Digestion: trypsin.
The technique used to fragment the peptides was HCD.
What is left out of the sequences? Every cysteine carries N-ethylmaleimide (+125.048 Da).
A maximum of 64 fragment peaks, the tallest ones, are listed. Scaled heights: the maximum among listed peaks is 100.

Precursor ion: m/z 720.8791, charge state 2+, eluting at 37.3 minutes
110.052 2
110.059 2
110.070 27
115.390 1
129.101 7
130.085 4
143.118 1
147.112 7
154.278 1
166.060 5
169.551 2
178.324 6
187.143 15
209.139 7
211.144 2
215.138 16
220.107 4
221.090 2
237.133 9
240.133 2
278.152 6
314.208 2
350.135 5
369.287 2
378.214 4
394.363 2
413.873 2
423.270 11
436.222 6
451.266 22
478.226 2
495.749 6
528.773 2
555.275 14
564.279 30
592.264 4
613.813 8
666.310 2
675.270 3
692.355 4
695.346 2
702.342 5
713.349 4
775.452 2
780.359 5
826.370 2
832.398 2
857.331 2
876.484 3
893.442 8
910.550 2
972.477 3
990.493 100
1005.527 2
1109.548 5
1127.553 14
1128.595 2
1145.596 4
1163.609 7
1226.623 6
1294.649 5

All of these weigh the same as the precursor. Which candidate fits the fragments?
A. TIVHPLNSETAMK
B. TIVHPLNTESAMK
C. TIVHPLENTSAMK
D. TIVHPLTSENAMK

Final answer: B, TIVHPLNTESAMK.

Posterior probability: 99%
Assigned peaks: 990.493 y(9); 564.279 y(10)(2+); 110.070 imm H; 451.266 b(4); 215.138 b(2); 187.143 a(2); 555.275 y(10)-H2O(2+); 1127.553 y(10); 423.270 a(4); 237.133 int VH; 893.442 y(8); 613.813 y(11)(2+); 129.101 y(1)-H2O; 209.139 int VH-CO; 1163.609 b(11); 147.112 y(1); 436.222 y(4); 278.152 y(2); 1226.623 y(11); 495.749 y(9)(2+); 780.359 y(7); 1294.649 b(12); 1109.548 y(10)-H2O; 130.085 y(1)-NH3; 1145.596 b(11)-H2O; 972.477 y(9)-H2O; 876.484 b(8); 1005.527 b(9); 775.452 b(7); 666.310 y(6); 314.208 b(3); 211.144 int PL